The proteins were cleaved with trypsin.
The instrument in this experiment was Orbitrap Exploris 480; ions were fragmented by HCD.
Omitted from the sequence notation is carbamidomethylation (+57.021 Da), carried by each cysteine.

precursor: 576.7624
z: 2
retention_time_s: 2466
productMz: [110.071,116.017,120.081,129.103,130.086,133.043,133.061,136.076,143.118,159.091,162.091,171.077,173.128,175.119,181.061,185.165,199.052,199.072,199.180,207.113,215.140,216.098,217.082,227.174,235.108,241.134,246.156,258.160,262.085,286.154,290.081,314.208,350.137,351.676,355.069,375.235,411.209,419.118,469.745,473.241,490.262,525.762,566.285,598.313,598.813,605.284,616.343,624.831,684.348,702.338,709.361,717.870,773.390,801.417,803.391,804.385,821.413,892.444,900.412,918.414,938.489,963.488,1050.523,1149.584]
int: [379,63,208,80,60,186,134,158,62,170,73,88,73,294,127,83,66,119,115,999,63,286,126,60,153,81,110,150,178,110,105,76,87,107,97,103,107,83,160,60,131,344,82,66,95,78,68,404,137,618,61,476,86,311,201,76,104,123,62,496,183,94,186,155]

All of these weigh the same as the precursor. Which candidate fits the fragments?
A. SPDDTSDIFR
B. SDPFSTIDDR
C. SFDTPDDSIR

Candidate C: SFDTPDDSIR.

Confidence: very high, 99%
Fragment matches: {"Imm-F": 120.081, "y1": 175.119, "a2": 207.113, "b2": 235.108, "b3": 350.137, "y6++": 351.676, "y3": 375.235, "y4-NH3": 473.241, "y4": 490.262, "y5": 605.284, "y6": 702.338, "y7": 803.391, "y8-H2O": 900.412, "y8": 918.414}